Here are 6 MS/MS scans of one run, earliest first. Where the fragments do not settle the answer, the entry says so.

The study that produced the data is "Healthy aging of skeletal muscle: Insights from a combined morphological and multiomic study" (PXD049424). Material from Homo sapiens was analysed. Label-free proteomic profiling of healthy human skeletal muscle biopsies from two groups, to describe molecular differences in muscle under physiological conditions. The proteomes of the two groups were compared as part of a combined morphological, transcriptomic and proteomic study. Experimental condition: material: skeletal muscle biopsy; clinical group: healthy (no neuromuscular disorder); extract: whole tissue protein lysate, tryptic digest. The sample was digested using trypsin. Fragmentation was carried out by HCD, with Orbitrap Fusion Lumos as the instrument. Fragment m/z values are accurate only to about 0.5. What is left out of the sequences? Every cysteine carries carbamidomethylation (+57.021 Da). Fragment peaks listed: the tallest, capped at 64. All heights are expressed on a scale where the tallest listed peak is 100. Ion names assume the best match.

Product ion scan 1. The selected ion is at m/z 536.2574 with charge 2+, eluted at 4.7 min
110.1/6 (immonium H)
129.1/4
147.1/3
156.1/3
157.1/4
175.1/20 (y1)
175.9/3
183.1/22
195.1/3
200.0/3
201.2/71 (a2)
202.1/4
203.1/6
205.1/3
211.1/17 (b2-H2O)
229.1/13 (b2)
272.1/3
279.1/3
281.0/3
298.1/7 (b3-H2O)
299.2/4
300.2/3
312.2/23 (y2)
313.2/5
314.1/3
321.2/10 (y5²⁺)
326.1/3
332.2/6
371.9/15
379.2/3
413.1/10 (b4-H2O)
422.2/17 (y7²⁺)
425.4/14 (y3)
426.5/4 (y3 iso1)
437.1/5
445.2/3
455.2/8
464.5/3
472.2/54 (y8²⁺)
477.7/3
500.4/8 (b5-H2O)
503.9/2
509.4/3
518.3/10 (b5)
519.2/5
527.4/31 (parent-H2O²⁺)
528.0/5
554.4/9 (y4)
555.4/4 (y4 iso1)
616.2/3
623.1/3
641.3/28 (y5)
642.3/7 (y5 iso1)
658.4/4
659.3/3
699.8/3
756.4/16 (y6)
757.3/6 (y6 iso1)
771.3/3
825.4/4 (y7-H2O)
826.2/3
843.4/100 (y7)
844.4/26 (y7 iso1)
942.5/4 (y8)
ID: EVSDSEIHR (confident, 99%)
Modifications: none
Precursor error: +0.9 ppm
Cleavages seen: 8 of 8
Residues whose order the peaks leave open: none

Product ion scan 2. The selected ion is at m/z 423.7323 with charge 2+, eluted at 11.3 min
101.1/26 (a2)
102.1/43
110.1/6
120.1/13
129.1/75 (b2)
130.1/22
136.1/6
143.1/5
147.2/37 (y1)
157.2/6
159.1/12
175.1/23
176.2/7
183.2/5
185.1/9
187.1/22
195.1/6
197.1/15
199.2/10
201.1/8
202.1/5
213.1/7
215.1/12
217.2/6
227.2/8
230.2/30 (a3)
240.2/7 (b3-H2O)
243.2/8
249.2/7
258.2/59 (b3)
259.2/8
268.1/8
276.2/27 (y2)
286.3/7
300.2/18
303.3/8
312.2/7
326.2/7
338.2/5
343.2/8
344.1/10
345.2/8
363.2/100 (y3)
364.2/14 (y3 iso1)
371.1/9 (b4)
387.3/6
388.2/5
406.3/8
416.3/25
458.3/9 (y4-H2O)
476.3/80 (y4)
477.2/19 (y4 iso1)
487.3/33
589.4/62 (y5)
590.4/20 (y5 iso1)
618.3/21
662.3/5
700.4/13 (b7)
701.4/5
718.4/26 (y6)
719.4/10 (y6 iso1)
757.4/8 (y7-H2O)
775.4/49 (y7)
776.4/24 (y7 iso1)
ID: AGEILSEK (possible, 50%) / AGELISEK (possible, 50%)
I/L variants: identical fragment masses.

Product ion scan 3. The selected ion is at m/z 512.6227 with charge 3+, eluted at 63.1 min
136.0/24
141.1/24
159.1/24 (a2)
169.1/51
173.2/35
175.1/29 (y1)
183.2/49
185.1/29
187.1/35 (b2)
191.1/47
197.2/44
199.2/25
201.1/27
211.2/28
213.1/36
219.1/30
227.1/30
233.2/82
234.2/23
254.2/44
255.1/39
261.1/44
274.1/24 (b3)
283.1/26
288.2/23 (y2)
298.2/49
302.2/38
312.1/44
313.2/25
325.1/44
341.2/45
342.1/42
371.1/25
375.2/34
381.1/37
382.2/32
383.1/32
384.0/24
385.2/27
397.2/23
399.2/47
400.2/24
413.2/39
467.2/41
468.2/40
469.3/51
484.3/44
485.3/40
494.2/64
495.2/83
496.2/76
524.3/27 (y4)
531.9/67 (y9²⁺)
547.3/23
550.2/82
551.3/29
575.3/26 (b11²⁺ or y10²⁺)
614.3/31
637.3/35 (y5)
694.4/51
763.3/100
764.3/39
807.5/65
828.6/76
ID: ADSLSPSQLLHVLR (probable, 90%)
Modifications: none
Precursor error: -0.3 ppm
Cleavages seen: 7 of 13
Residues whose order the peaks leave open: A1-D2, L4-S5, P6-L9, H11-V12

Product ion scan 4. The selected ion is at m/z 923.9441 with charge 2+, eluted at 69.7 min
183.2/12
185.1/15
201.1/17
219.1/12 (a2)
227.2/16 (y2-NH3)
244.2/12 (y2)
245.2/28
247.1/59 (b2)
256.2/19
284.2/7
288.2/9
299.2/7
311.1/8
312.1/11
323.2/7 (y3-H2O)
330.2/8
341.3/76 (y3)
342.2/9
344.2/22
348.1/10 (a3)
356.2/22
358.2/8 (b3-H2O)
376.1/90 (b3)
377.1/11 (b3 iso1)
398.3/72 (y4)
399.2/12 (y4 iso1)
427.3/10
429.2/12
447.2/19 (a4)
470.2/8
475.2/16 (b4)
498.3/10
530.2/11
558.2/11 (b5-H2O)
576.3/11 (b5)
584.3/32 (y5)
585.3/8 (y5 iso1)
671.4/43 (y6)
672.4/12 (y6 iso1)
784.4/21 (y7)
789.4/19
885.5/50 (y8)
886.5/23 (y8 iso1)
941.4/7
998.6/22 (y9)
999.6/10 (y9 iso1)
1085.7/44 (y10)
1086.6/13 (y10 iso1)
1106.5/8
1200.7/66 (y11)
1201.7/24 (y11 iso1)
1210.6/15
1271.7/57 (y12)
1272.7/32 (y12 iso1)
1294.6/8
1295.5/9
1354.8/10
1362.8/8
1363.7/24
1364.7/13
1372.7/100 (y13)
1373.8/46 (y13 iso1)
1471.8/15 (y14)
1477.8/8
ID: MDEVTADSITLSWGPPK (confident, 99%)
Modifications: none
Precursor error: -4.4 ppm
Cleavages seen: 14 of 16
Residues whose order the peaks leave open: M1-D2, P16-K17

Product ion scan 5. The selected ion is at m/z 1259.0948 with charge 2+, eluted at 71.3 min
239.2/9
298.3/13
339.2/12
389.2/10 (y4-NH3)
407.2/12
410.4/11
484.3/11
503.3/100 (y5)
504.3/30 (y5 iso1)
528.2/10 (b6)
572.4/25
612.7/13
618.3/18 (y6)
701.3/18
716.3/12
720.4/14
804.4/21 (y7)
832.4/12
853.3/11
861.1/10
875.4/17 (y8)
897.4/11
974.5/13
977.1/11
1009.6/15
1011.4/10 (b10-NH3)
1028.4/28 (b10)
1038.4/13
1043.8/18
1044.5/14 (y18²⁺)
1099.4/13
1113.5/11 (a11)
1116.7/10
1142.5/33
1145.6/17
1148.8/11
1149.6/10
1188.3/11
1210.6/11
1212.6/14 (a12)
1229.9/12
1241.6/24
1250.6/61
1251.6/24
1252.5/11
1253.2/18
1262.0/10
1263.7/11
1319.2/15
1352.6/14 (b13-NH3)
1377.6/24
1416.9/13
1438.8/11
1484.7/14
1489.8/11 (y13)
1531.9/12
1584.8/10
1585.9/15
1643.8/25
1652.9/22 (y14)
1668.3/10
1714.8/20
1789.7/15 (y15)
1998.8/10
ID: NDGGSPVTHYIVECLAWDPTGTK (probable, 90%)
Modifications: only the fixed ones
Precursor error: +4.3 ppm
Cleavages seen: 9 of 22
Residues whose order the peaks leave open: N1-S5, V7-T8, I11-L15, P19-K23

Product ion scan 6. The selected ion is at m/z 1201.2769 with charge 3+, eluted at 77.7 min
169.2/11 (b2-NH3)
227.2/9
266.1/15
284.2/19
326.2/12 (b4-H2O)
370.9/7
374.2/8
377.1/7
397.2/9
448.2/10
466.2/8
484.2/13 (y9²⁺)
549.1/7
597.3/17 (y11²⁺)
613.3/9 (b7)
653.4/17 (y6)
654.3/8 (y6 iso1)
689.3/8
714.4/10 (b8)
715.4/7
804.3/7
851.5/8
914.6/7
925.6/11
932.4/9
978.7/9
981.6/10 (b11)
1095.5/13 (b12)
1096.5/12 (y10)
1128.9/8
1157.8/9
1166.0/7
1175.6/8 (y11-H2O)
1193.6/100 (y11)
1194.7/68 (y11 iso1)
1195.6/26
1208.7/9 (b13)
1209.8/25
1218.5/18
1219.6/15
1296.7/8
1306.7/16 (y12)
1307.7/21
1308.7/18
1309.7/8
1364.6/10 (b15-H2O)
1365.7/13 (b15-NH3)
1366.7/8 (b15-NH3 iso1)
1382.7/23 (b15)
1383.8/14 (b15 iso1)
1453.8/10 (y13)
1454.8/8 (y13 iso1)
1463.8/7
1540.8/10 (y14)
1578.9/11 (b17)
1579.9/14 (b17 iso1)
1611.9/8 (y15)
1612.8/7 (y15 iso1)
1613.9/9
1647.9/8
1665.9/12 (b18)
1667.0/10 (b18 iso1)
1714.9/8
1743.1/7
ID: KGSAGPDTPIGNLSSPVSPVEASFLPENSLSFQGSK (probable, 90%)
Modifications: none
Precursor error: +3.9 ppm
Cleavages seen: 16 of 35
Residues whose order the peaks leave open: K1-D7, P9-G11, P16-V17, P19-E21, N28-L30, S31-K36